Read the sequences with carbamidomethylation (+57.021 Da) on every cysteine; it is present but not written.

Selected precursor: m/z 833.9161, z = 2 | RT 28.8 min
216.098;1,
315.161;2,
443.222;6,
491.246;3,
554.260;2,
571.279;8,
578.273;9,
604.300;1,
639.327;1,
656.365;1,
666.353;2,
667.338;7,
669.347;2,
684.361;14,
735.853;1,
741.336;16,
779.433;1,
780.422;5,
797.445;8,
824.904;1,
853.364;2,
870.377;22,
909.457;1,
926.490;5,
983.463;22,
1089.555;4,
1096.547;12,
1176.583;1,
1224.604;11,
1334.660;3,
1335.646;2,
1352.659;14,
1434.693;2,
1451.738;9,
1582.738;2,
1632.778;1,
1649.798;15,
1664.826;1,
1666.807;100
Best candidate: TNVQQLLEYSNETK
Probability correct: 99%
Mods: none; Formula: C71H115N19O27; Monoisotopic mass: 1665.8210 Da; Mass error: -2.0 ppm; Backbone bonds with an ion: 9 of 13; Protein: Ribosomal protein (PDIGIT_LOCUS1163, A0A9W4U2S2); Protein's organism: Periconia digitata; Neutral mass: 1665.818 Da; Order taken from the database: T1-N2, N11-K14
Peak assignments: y8 at 983.463 | y7 at 870.377 | y6 at 741.336 | b6 at 684.361 | y11 at 1352.659 | y9 at 1096.547 | y10 at 1224.604 | y5 at 578.273 | y12 at 1451.738 | b7 at 797.445 | b5 at 571.279 | b6-NH3 at 667.338 | b4 at 443.222 | b8 at 926.490 | b7-NH3 at 780.422 | b9 at 1089.555 | y4 at 491.246 | y11-H2O at 1334.660 | b3 at 315.161 | y12-NH3 at 1434.693 | y11-NH3 at 1335.646 | b5-NH3 at 554.260 | b6-H2O at 666.353 | b8-NH3 at 909.457 | b2 at 216.098 | precursor-H2O++ at 824.904 | b10 at 1176.583 | a6 at 656.365 | y10-NH3++ at 604.300 | b7-H2O at 779.433

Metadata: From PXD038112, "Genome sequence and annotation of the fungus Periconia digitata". Species sampled: Periconia digitata. The sample: strain: Y3 (CNCM I-4278); material: mycelium. The protease here was trypsin. Instrument used: timsTOF Pro.